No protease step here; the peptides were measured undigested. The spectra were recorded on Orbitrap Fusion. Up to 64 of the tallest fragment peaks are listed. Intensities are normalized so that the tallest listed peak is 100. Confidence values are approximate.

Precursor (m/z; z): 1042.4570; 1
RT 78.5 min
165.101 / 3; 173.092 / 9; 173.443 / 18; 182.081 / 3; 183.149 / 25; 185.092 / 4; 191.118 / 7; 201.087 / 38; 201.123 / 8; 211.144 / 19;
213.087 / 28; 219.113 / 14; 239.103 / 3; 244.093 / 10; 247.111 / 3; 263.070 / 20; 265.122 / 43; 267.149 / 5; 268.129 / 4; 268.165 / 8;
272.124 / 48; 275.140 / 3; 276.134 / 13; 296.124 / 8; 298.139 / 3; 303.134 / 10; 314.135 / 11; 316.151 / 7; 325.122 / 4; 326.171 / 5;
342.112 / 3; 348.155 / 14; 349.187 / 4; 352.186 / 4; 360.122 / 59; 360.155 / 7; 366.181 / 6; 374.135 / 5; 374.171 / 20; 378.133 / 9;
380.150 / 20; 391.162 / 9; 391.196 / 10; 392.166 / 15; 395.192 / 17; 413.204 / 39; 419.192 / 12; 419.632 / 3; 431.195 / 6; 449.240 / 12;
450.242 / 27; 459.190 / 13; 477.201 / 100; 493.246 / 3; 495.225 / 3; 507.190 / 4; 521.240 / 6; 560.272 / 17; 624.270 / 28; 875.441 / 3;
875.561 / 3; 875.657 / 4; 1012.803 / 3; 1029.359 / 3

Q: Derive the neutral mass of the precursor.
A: 1041.450 Da, where the mass equals 1 times (m/z − 1.00728).

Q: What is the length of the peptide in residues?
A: Peptide length = 9 residues.

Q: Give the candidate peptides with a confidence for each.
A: AEAFFPDM[+15.9949]V
Certainty: 99%

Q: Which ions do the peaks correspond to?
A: {"477.201": "y4", "360.122": "int(PDM[+15.9949])", "272.124": "b3", "265.122": "y2", "413.204": "y4-CH4SO", "201.087": "b2", "624.270": "y5", "380.150": "y3", "560.272": "y5-CH4SO", "348.155": "int(EAF)", "459.190": "y4-H2O", "419.192": "b4", "391.196": "a4", "173.092": "a2", "201.123": "y2-CH4SO", "360.155": "int(FPD)", "316.151": "y3-CH4SO", "366.181": "int(AFF)", "507.190": "int(FPDM[+15.9949])", "495.225": "int(EAFF)", "247.111": "y2-H2O"}

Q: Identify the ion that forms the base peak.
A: The peak at m/z 477.201 comes from y4, that is, the last 4 residues (PDMV), charge 1+.

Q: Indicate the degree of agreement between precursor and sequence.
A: The theoretical m/z is 1042.4550, which gives an error of +1.9 ppm.

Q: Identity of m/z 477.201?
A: Ion y4 is the peak at m/z 477.201: the last 4 residues (PDMV), charge 1+.